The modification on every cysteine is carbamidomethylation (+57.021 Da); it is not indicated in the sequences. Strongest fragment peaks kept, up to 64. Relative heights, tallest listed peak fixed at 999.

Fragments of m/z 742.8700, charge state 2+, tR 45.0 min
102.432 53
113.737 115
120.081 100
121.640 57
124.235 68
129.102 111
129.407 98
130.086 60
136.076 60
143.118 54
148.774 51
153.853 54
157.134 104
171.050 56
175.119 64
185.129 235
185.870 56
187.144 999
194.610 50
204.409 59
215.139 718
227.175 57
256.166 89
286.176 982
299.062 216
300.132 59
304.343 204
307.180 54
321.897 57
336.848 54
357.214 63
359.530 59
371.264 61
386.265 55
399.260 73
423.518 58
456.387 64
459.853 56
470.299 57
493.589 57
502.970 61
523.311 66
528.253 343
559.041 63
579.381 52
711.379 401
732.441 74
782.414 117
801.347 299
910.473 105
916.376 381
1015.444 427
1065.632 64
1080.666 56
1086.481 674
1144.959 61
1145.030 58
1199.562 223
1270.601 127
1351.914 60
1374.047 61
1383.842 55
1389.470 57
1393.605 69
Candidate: TIAIAVDASDHSER
How sure: 99%
Other contenders: n/a
Mods: none | Calculated monoisotopic mass: 1483.7267 Da | Matched intensity: 61% | Bond coverage: 8 of 13 | Neutral mass: 1483.725 Da | Stretches of unproven order: T1-I2, A8-D10, H11-E13
Ions assigned:
internal IA-CO	157.134
y1	175.119
internal IA	185.129
a2	187.144
b2	215.139
internal AIA	256.166
b3	286.176
a4	371.264
b4	399.260
b5	470.299
y4	528.253
y7	801.347
y8	916.376
y9	1015.444
y10	1086.481
y11	1199.562
y12	1270.601

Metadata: Digestion: trypsin. Measurements were performed with Q Exactive as the instrument.